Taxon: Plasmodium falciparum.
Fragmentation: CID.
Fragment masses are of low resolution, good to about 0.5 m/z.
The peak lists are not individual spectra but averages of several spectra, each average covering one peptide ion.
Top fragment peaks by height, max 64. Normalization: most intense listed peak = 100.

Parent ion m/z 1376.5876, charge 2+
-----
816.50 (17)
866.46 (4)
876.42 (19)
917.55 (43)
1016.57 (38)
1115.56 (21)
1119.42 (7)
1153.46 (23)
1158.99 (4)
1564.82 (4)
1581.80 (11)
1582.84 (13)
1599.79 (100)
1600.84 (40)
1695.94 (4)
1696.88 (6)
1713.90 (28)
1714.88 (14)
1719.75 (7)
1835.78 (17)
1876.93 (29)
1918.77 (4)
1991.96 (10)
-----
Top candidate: MDDDK(ac)NDYNPEEEVVTGNWNTPK (0.65); (ac)-MDDDKNDYNPEEEVVTGNWNTPK (0.25)
The doubt is over which residue is modified.
What each peak is, assuming the first:
- 1599.79: y14
- 917.55: y8
- 1600.84: y14 isotope
- 1016.57: y9
- 1876.93: y16
- 1713.90: y15
- 1153.46: b9
- 1115.56: y10
- 876.42: b7
- 816.50: y7
- 1835.78: b15
- 1714.88: y15 isotope
- 1582.84: y14-NH3
- 1581.80: y14-H2O
- 1991.96: y17
- 1719.75: b14-NH3
- 1696.88: y15-NH3
- 1695.94: y15-H2O
- 1918.77: b16-H2O